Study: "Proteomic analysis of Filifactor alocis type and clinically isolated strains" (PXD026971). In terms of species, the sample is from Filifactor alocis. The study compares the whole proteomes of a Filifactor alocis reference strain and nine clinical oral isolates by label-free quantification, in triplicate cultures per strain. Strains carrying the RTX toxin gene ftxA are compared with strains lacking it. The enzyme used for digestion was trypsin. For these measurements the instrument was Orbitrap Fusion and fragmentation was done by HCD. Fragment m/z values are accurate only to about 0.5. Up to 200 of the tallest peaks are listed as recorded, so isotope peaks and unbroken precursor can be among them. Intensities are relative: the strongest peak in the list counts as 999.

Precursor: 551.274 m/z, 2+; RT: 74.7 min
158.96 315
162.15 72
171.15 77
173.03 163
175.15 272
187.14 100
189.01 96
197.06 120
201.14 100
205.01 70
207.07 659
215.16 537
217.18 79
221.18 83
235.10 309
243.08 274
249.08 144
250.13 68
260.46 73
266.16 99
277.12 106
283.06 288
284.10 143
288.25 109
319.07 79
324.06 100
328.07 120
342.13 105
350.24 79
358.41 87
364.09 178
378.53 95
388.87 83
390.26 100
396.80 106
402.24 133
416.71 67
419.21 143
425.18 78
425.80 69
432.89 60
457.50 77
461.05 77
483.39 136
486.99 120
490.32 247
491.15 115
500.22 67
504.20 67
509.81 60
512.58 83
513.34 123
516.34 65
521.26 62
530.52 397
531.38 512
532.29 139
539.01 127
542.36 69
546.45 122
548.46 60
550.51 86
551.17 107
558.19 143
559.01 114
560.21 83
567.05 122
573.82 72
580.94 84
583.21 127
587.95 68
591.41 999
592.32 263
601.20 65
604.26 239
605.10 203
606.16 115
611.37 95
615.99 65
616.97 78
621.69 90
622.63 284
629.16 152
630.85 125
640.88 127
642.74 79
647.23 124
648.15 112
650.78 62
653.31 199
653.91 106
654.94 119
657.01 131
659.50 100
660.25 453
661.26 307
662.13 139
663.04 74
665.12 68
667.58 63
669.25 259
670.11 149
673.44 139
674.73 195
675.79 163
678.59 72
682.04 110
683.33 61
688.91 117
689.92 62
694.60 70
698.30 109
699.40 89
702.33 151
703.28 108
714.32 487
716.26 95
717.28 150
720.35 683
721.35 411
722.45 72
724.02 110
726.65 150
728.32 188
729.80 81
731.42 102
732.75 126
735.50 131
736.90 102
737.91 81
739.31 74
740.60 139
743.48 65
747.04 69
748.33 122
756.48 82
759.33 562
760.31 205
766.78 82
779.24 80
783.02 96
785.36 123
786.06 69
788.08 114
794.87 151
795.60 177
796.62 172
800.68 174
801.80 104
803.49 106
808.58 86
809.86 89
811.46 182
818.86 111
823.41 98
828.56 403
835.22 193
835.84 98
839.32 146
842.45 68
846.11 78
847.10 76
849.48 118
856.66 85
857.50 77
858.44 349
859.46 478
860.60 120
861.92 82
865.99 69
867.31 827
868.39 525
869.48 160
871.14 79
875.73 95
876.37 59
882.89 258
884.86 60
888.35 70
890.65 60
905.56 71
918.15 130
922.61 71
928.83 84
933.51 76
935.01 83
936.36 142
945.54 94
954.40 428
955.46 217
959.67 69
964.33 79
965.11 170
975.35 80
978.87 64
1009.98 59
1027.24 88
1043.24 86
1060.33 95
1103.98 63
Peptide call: FSFETAMLR
Conf.: almost certain, 99%
Modifications: none; Formula: C50H76N12O14S; Bonds covered: 8 of 8; Species: Filifactor alocis; Stretches of unproven order: none
Fragment matches:
- 591.41: y5
- 867.31: y7
- 720.35: y6
- 207.07: a2
- 868.39: y7 iso1
- 954.40: y8
- 721.35: y6 iso1
- 235.10: b2
- 175.15: y1
- 592.32: y5 iso1
- 490.32: y4
- 955.46: y8 iso1
- 364.09: b3-H2O
- 419.21: y3
- 288.25: y2
- 217.18: b2-H2O
- 683.33: b6